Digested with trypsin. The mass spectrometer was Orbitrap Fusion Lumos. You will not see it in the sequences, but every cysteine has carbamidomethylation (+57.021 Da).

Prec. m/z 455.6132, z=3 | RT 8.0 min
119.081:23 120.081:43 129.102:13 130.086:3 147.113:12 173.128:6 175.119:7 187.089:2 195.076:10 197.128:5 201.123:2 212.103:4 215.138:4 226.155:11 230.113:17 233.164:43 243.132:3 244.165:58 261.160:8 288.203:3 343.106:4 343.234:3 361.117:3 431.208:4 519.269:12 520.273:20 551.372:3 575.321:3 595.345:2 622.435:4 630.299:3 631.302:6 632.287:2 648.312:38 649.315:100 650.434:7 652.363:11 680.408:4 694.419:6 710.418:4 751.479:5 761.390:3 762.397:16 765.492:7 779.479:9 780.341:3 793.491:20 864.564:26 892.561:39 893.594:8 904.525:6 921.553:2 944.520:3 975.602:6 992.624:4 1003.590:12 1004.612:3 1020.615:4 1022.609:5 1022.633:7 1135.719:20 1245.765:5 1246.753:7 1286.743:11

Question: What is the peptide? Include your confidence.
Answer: {"TQLEVRPVVVPK": "almost certain, 99%"}

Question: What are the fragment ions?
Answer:
| m/z | ion |
|---|---|
| 244.17 | y_2 |
| 1135.72 | y_10 |
| 230.11 | b_2 |
| 129.10 | y_1-H2O |
| 147.11 | y_1 |
| 226.16 | y_2-H2O |
| 893.59 | y_8 |
| 1022.63 | y_9 |
| 1246.75 | y_11-NH3 |
| 1245.77 | y_11-H2O |
| 1022.61 | b_9 |
| 212.10 | b_2-H2O |
| 343.23 | y_3 |
| 130.09 | y_1-NH3 |

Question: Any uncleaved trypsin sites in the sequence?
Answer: Count: 0.

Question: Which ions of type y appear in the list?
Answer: y1, y2, y3, y8, y9 and y10.

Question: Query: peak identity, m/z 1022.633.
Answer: m/z 1022.633 is labelled y_9, which refers to the last 9 residues (EVRPVVVPK), charge 1+.

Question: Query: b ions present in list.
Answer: b2 and b9.